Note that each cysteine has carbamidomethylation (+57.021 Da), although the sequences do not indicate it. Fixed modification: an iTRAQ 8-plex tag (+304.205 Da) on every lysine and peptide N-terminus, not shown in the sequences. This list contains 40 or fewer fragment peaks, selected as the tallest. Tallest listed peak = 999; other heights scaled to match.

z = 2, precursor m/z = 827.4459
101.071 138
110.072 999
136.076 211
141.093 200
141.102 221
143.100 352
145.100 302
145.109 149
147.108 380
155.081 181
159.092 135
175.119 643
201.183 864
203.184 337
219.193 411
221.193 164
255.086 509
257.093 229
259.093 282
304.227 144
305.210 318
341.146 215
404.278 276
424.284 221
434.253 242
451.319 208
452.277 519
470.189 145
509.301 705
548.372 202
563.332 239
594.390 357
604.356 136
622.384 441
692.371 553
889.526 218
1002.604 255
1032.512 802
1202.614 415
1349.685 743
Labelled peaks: 175.119 is y1; 563.332 is y4; 692.371 is y5; 1032.512 is y9; 1202.614 is y11; 452.277 is b1; 509.301 is b2; 622.384 is b3; 424.284 is a1; 594.390 is a3; 341.146 is internal PGAD; 470.189 is internal PGADE; 101.071 is Imm-Q; 305.210 is tag ion
Likeliest peptide: FGLPGADELFQR (confidence 99%)
Modified residues: only the fixed ones; Chemical formula: C69[13C]7H116N19[15N]O21; Matched intensity: 41%; Source protein: Clathrin heavy chain (PCOR1329_LOCUS22680, A0ABN9RQ16); Position in protein: 373-384; Residues the ladder does not order: P4-D7, L9-Q11

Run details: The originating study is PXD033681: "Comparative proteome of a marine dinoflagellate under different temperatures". The material is from Prorocentrum donghaiense. Conditions of this sample: material: cells; medium: K medium in filtered seawater (30 psu); itraq mix: 19, 22, 25 and 28 °C, two biological replicates each. Digestion enzyme: trypsin. Fragment spectra were generated by HCD and measured on Q Exactive.